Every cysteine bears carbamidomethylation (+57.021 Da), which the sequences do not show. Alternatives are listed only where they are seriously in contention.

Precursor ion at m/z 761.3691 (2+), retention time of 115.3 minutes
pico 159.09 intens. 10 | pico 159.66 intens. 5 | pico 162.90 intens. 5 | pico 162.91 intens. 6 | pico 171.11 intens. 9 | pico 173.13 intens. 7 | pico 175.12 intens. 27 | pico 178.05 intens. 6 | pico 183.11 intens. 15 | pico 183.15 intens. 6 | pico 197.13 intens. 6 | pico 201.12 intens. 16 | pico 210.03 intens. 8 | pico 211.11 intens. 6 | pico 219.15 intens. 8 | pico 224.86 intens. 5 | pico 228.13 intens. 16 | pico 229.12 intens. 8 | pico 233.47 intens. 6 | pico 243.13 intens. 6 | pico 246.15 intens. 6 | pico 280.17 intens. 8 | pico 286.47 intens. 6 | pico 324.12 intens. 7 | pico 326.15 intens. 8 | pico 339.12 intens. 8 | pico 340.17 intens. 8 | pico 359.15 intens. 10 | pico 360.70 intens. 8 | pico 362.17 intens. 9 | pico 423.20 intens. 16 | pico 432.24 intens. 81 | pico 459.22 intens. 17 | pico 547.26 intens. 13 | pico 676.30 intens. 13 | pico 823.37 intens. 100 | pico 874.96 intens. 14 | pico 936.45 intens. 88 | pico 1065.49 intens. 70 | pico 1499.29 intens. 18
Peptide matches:
* LNTQEIFEDWAR - 99%
Modified residues: none | Chemical formula: C68H100N18O22 | Precursor mass error: -1.5 ppm | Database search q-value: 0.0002 | Observed mass: 1520.724 Da | Order not fixed by the main ion series: L1-N2, T3-Q4
Peak labels:
m/z 159.09: imm W
m/z 175.12: y_1
m/z 211.11: b_2-NH3
m/z 228.13: b_2
m/z 243.13: int EI
m/z 246.15: y_2
m/z 359.15: int TQE
m/z 432.24: y_3
m/z 547.26: y_4
m/z 676.30: y_5
m/z 823.37: y_6
m/z 936.45: y_7
m/z 1065.49: y_8

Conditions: Experimental condition: organism: Carassius carassius. Protein cleavage by trypsin. Analysis was carried out on Q Exactive.